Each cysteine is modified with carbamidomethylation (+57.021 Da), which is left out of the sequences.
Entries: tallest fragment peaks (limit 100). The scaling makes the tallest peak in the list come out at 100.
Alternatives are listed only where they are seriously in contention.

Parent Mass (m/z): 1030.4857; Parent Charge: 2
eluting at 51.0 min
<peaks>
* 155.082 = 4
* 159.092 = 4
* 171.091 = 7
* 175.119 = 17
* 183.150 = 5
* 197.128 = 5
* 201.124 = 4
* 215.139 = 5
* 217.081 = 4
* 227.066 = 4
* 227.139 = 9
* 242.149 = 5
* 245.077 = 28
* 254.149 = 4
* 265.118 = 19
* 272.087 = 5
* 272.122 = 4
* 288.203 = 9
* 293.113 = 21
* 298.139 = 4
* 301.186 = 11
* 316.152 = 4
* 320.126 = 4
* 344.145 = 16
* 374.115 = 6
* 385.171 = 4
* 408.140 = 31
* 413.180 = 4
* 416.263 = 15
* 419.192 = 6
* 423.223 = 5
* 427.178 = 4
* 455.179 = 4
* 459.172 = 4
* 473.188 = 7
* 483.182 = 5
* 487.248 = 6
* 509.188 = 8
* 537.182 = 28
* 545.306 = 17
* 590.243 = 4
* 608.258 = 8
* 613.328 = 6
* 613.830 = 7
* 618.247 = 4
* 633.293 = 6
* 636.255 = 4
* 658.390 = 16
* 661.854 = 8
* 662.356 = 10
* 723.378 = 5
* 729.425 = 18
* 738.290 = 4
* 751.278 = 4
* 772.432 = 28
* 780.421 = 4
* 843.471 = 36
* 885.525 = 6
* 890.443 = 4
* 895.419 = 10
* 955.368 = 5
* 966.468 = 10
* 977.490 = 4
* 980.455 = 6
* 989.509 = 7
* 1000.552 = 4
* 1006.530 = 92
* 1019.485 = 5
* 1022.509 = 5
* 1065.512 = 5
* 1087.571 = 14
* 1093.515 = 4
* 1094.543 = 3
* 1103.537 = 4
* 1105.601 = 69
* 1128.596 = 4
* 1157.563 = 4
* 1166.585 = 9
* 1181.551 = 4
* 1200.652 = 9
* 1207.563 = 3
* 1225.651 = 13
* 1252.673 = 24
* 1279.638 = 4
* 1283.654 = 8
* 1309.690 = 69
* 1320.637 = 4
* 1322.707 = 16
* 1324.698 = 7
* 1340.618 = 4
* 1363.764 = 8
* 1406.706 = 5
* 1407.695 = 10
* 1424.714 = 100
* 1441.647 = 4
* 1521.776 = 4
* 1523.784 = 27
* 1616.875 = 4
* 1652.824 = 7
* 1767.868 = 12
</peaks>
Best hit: YEDEVDGFVYNALEQLR
Confidence: 99%
Calculated monoisotopic mass: 2058.9535 Da | Mass error: +1.6 ppm | Share of listed intensity explained: 66% | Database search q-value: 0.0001 | Measured neutral mass: 2058.957 Da | Order taken from the database: Y1-E2
Peak labels:
- 175.12: y1
- 217.08: int ED-CO
- 227.07: int ED-H2O
- 242.15: int QL
- 245.08: int ED
- 265.12: a2
- 272.12: int VDG
- 288.20: y2
- 293.11: b2
- 320.13: int DGF
- 344.15: int DEV
- 408.14: b3
- 416.26: y3
- 419.19: int VDGF
- 459.17: int DEVD
- 473.19: int EDEV
- 509.19: a4
- 537.18: b4
- 545.31: y4
- 608.26: a5
- 618.25: b5-H2O
- 636.26: b5
- 658.39: y5
- 729.43: y6
- 751.28: b6
- 843.47: y7
- 955.37: b8
- 989.51: y8-NH3
- 1006.53: y8
- 1105.60: y9
- 1252.67: y10
- 1309.69: y11
- 1406.71: y12-H2O
- 1407.70: y12-NH3
- 1424.71: y12
- 1523.78: y13
- 1652.82: y14
- 1767.87: y15

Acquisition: The origin of the sample is Nicotiana benthamiana. The sample: material: leaf; treatment: biotin labelling; extract: streptavidin enrichment of biotinylated proteins. Digested with trypsin. Note that the data were acquired on Q Exactive with HCD fragmentation.